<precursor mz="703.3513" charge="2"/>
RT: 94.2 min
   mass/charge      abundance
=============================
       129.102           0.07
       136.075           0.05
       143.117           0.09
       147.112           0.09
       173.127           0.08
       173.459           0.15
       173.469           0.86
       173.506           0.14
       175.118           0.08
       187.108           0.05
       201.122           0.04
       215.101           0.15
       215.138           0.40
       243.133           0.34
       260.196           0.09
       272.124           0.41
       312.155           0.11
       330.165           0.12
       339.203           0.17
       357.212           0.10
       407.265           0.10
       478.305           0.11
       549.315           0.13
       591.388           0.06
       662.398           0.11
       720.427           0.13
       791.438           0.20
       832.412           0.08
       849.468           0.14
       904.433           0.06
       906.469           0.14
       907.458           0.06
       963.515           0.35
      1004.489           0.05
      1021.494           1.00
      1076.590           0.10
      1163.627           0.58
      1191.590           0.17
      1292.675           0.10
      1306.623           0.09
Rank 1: VDGLN(+0.98)DEINFLR 99%
Chemical formula: C61H96N16O22; Mass error: -0.3 ppm; Explained intensity: 35%; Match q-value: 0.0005; Observed mass: 1404.688 Da
Identified fragments: 175.118 -> y1, 549.315 -> y4, 662.398 -> y5, 791.438 -> y6, 906.469 -> y7, 1021.494 -> y8, 1191.590 -> y10, 1306.623 -> y11, 215.101 -> b2, 272.124 -> b3, 187.108 -> a2

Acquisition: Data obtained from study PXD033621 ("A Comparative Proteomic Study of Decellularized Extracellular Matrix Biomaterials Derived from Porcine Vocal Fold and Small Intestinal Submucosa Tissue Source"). The biological source of the sample is Sus scrofa. Recorded for this sample: material: vocal fold; treatment: decellularized. The protease here was trypsin. Run on Orbitrap Fusion.